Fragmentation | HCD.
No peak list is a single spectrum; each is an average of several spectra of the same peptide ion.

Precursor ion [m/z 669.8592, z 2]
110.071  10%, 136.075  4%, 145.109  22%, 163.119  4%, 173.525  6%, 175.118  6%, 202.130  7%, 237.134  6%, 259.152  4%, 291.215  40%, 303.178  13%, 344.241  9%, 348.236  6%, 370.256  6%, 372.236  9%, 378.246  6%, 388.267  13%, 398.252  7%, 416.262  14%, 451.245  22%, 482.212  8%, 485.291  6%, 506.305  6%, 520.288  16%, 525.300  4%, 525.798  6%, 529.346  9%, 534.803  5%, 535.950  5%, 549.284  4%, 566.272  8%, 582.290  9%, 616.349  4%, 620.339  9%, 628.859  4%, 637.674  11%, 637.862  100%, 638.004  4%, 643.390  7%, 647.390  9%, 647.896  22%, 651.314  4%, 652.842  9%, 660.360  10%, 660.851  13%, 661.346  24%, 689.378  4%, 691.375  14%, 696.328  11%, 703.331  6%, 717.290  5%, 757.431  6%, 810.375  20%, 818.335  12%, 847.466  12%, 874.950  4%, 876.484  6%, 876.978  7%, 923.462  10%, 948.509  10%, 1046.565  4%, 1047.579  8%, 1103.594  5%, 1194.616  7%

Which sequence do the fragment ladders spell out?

Taking the precursor at m/z 669.8592 with its charge of 2+, we get a neutral mass of 1337.704 Da.

y series, read from the C-terminus, beginning at water plus a proton (19.018):
y1 291.215: +272.197 = K(+144.10)
y ion 451.245: +160.030 = a gap, perhaps C + G
y ion 582.290: +131.045 = M
y ion 696.328: +114.038 = N
y ion 810.375: +114.047 = N
y ion 923.462: +113.087 = L/I
Whole peptide (MH+) minus the last y ion: 415.25 = a gap, perhaps D + R, after taking off the terminal +144.10

The b ladder begins at 1.007 (a proton) and is read from the N-terminus:
b1 202.130: +201.123 = G with the terminal +144.10
b2 303.178: +101.048 = T
b3 416.262: +113.084 = L/I
b4 529.346: +113.084 = L/I
b5 643.390: +114.044 = N
b6 757.431: +114.041 = N
MH+ minus water minus the last b ion: 563.27 = an unresolved gap

These steps get as far as [iTRAQ4plex]-GTLLNNM<gap 160.030>K[iTRAQ4plex], leaving the gaps open. Mass does not tell L from I, so L stands for either.

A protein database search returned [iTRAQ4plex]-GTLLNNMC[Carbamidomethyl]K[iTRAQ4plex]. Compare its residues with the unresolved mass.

The gap of 160.030 is C[Carbamidomethyl], calculated 160.031.
The whole peptide comes to 1337.704 Da, against 1337.704 measured.

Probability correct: 0.99
Assignments: y1 at 291.215; precursor-NH3^2 at 661.346; intact tag at 145.109; y2 at 451.245; y5 at 810.375; b3 at 416.262; b2 at 303.178; precursor-H2O^2 at 660.851; a3 at 388.267; y4 at 696.328; y6 at 923.462; y3 at 582.290; b4 at 529.346; b1 at 202.130; b3-H2O at 398.252; b5 at 643.390; b6 at 757.431